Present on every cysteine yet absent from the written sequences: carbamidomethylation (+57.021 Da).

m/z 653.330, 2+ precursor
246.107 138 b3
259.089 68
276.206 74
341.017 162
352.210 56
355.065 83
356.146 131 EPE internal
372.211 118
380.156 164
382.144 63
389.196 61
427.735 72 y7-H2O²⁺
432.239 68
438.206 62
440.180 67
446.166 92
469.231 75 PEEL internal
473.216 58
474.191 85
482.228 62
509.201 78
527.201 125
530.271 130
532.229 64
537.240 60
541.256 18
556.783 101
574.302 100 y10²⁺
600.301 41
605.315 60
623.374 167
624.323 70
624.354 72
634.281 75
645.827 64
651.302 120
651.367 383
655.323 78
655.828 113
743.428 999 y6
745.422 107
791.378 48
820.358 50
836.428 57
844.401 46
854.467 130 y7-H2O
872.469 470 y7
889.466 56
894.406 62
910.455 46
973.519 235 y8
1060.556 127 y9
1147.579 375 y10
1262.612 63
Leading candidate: SASSTEPEELKK, 0.90
Elemental formula: C54H92N14O23 | Theoretical neutral mass: 1304.6460 Da | Matched intensity: 44% | Bonds covered: 5 of 11 | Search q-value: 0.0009 | Measured neutral mass: 1304.645 Da | Peptide ends: one end was not made by the enzyme

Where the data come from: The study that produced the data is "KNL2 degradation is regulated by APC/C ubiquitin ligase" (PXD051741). In terms of species, the sample is from Arabidopsis thaliana. Experimental condition: extract: IgG bead affinity purification, in-gel tryptic digest. The protease used was trypsin. The experiment used maXis as its mass spectrometer.